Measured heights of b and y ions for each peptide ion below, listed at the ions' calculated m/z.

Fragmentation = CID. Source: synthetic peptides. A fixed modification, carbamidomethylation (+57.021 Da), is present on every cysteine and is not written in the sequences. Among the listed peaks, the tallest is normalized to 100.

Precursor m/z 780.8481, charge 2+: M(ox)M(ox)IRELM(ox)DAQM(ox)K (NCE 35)
294.148	25	y2
295.078	6	b2
378.157	1	y6(2+)
408.162	5	b3
422.207	9	y3
477.216	1	b7(2+)
493.244	100	y4
499.220	2	y8(2+)
564.263	5	b4
570.248	10	b9(2+)
577.271	6	y9(2+)
608.271	11	y5
634.278	27	b10(2+)
693.306	12	b5
707.795	63	b11(2+)
755.306	13	y6
806.390	6	b6
868.390	2	y7
953.425	8	b7
997.433	2	y8
1068.452	99	b8
1139.489	22	b9
1153.534	2	y9
1267.548	24	b10
1413.653	2	y11
1414.583	8	b11

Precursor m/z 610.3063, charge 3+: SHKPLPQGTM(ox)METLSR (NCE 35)
175.119	2	y1
225.098	34	b2
262.151	8	y2
282.169	1	b5(2+)
303.166	1	y5(2+)
330.695	5	b6(2+)
353.193	17	b3
375.235	9	y3
394.724	19	b7(2+)
423.235	8	b8(2+)
442.204	15	y7(2+)
450.246	2	b4
473.759	20	b9(2+)
476.283	30	y4
492.728	9	y8(2+)
521.239	13	y9(2+)
547.277	12	b10(2+)
563.330	36	b5
585.268	8	y10(2+)
605.325	14	y5
633.794	100	y11(2+)
660.383	5	b6
677.318	17	b12(2+)
727.842	11	b13(2+)
736.366	19	y6
738.863	41	y13(2+)
784.384	14	b14(2+)
788.441	16	b7
802.910	92	y14(2+)
827.900	6	b15(2+)
845.463	9	b8
871.440	2	y15(2+)
883.401	27	y7
946.510	8	b9
984.449	10	y8
1041.470	24	y9
1093.546	1	b10
1169.529	2	y10
1224.586	1	b11
1266.582	2	y11
1379.666	1	y12

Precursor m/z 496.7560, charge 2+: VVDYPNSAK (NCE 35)
147.113	1	y1
199.144	23	b2
210.116	1	y4(2+)
218.150	1	y2
258.642	1	y5(2+)
305.182	1	y3
314.171	9	b3
340.174	1	y6(2+)
397.688	1	y7(2+)
419.225	1	y4
447.222	3	y8(2+)
477.234	7	b4
516.278	20	y5
574.287	1	b5
679.341	12	y6
688.330	1	b6
775.362	1	b7
794.368	100	y7
846.399	1	b8
893.436	3	y8

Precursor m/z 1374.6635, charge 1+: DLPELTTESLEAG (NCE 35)
455.214	1	b4
476.235	1	y5
568.298	1	b5
605.278	1	y6
669.345	2	b6
706.325	2	y7
770.393	2	b7
807.373	1	y8
899.436	15	b8
920.457	1	y9
986.468	10	b9
1049.500	1	y10
1099.552	17	b10
1146.552	11	y11
1228.594	57	b11
1259.637	1	y12
1299.631	100	b12

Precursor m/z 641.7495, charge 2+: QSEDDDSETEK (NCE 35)
216.098	23	b2
276.155	10	y2
297.142	1	y5(2+)
345.140	1	b3
354.656	11	y6(2+)
377.203	11	y3
412.169	1	y7(2+)
460.167	7	b4
469.683	6	y8(2+)
506.246	9	y4
534.204	43	y9(2+)
575.194	27	b5
577.720	30	y10(2+)
593.278	41	y5
690.221	2	b6
708.305	14	y6
777.253	4	b7
823.332	6	y7
906.296	5	b8
938.359	5	y8
1007.344	6	b9
1067.401	100	y9
1136.386	15	b10
1154.433	7	y10

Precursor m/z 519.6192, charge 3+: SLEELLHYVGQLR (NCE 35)
175.119	1	y1
201.123	24	b2
208.634	1	y3(2+)
237.145	1	y4(2+)
286.679	1	y5(2+)
288.203	1	y2
330.166	5	b3
411.721	3	b7(2+)
416.262	1	y3
459.209	3	b4
542.787	8	b9(2+)
571.298	1	b10(2+)
572.293	10	b5
572.352	10	y5
614.346	33	y10(2+)
635.327	1	b11(2+)
678.867	100	y11(2+)
685.377	3	b6
691.869	1	b12(2+)
735.409	9	y12(2+)
735.415	9	y6
822.436	3	b7
872.474	1	y7
985.499	7	b8
985.558	7	y8
1084.567	1	b9
1098.642	1	y9
1141.589	1	b10
1269.647	1	b11

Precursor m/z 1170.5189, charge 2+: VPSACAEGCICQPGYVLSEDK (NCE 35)
355.198	1	b4
391.182	1	y3
478.214	9	y4
515.228	2	b5
568.285	1	y10(2+)
586.265	3	b6
591.298	16	y5
690.367	14	y6
715.308	9	b7
772.329	3	b8
813.369	1	y14(2+)
853.430	4	y7
910.452	5	y8
913.408	1	y16(2+)
932.360	5	b9
993.424	3	y17(2+)
1007.504	100	y9
1028.942	4	y18(2+)
1045.444	14	b10
1072.458	2	y19(2+)
1120.985	21	y20(2+)
1135.563	11	y10
1205.475	7	b11
1295.594	32	y11
1333.533	42	b12
1408.678	15	y12
1430.586	1	b13
1487.608	2	b14
1568.708	7	y13
1625.730	24	y14
1650.671	7	b15
1749.739	9	b16
1754.772	10	y15
1825.810	6	y16
1862.823	7	b17
1949.855	1	b18
1985.840	2	y17

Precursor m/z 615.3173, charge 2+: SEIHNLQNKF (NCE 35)
217.082	12	b2
291.138	1	b5(2+)
294.181	12	y2
325.187	1	y5(2+)
330.166	4	b3
382.208	1	y6(2+)
408.224	19	y3
411.709	2	b7(2+)
450.738	40	y7(2+)
467.225	31	b4
507.280	100	y8(2+)
532.778	24	b9(2+)
536.283	14	y4
571.801	4	y9(2+)
581.268	26	b5
649.367	18	y5
694.352	38	b6
763.410	51	y6
822.410	63	b7
900.469	36	y7
936.453	47	b8
1013.553	8	y8
1064.548	4	b9
1142.595	1	y9